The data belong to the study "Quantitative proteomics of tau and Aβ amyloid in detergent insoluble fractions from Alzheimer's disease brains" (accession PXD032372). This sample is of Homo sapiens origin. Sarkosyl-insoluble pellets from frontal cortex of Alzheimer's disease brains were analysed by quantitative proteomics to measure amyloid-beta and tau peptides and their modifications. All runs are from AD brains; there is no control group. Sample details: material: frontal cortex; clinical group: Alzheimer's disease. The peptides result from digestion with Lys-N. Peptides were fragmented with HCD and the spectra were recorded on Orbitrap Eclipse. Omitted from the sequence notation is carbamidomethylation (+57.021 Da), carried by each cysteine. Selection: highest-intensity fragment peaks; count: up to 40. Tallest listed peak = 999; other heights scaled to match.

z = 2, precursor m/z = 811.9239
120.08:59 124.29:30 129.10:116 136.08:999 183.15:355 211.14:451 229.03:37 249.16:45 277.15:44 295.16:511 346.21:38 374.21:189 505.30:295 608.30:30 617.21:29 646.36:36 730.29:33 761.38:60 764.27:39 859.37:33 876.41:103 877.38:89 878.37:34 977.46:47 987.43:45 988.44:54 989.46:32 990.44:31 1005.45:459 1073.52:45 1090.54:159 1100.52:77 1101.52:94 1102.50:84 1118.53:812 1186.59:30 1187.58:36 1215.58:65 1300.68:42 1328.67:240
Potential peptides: {"KLFQEDDEIPLYL": "90%"}
Mods: none; Calculated monoisotopic mass: 1621.8239 Da; Precursor mass error: +5.7 ppm; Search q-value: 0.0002; Source protein: Cytochrome c oxidase subunit 7A2, mitochondrial (COX7A2, P14406); Location: 33-45; Organism: Homo sapiens; Measured neutral mass: 1621.833 Da; Order not fixed by the main ion series: K1-E5, Y12-L13
Matched peaks:
* 295.16 = y_2
* 505.30 = y_4
* 646.36 = b_5
* 761.38 = b_6
* 876.41 = b_7
* 1005.45 = b_8
* 1118.53 = b_9
* 1215.58 = b_10
* 608.30 = b_10^2+
* 1328.67 = b_11
* 277.15 = y_2-18
* 859.37 = b_7-17
* 987.43 = b_8-18
* 988.44 = b_8-17
* 1100.52 = b_9-18
* 1101.52 = b_9-17
* 1090.54 = a_9
* 1300.68 = a_11
* 183.15 = internal IP-28
* 211.14 = internal IP
* 374.21 = internal PLY
* 120.08 = F immonium
* 136.08 = Y immonium